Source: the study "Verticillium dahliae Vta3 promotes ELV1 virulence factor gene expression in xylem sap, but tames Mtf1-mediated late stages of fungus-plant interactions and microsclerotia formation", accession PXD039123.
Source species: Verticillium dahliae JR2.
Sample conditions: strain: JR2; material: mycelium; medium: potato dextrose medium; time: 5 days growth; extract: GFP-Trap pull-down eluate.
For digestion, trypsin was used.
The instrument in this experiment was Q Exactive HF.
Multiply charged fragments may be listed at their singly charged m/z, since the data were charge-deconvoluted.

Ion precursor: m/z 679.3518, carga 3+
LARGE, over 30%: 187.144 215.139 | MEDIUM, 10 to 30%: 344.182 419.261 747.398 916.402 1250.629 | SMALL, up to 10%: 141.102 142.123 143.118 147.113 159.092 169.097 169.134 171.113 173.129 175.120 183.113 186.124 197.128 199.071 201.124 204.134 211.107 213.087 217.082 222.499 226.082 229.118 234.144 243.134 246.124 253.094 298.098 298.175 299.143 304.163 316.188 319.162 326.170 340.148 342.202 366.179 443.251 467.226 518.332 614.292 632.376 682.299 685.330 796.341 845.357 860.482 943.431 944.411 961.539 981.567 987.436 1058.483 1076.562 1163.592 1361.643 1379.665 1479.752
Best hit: TITLEVESSDTIDNVK[Carbamidomethyl]SK 0.85
Modifications: carbamidomethylation on K16 | Backbone bonds with an ion: 14 of 17 | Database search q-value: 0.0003 | Precursor neutral mass: 2035.034 Da | Order not fixed by the main ion series: T1-I2, L4-V6
Assignments:
- 147.113: y1+
- 187.144: a2+
- 197.128: b2-H2O+
- 199.071: internal ES-H2O
- 201.124: internal EV-CO
- 211.107: internal EV-H2O
- 215.139: b2+
- 217.082: internal ES
- 229.118: internal EV
- 234.144: y2+
- 243.134: internal LE
- 298.175: b3-H2O+
- 316.188: b3+
- 326.170: internal TLE-H2O
- 342.202: internal LEV
- 344.182: internal TLE
- 419.261: y3+
- 443.251: internal TLEV
- 518.332: y4+
- 632.376: y5+
- 747.398: y6+
- 860.482: y7+
- 961.539: y8+
- 1076.562: y9+
- 1163.592: y10+
- 1250.629: y11+
- 1361.643: y12-H2O+
- 1379.665: y12+